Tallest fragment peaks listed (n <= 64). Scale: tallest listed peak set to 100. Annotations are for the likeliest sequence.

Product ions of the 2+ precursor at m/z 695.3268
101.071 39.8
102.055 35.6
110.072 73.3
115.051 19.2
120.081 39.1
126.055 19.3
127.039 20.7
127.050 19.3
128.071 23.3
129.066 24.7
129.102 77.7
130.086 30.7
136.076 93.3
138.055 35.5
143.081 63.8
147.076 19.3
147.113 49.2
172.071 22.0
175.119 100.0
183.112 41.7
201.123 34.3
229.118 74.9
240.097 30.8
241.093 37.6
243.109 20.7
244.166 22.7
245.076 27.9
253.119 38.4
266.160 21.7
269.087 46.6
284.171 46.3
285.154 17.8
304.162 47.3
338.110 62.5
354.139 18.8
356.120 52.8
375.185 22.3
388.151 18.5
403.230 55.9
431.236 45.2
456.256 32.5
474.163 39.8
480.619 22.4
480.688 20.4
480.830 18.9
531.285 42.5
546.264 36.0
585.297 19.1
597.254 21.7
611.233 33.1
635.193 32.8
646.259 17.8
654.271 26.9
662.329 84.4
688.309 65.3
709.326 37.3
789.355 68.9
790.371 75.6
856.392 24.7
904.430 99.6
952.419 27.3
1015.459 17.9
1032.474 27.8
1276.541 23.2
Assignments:
| m/z | ion |
|---|---|
| 175.119 | y1 +R |
| 304.162 | y2 +E |
| 403.230 | y3 +V |
| 531.285 | y4 +Q |
| 662.329 | y5 +M |
| 904.430 | y7 +NQ |
| 229.118 | b2 +LD |
| 1015.459 | y8-NH3 |
| 201.123 | a2 |
| 101.071 | Q immonium |
| 102.055 | E immonium |
Sequences that fit:
1. LDEQNQMQVER [0.99]
Modified residues: none
Chemical formula: C55H92N18O22S
Mass error: +2.6 ppm
Organism: Drosophila melanogaster
Neutral mass: 1388.639 Da
Order not fixed by the main ion series: L1-D2, E3-Q4, N5-Q6

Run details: The sample was sourced from Drosophila melanogaster. Enzymatic digestion was performed using trypsin. Instrument = Q Exactive; fragmentation = HCD.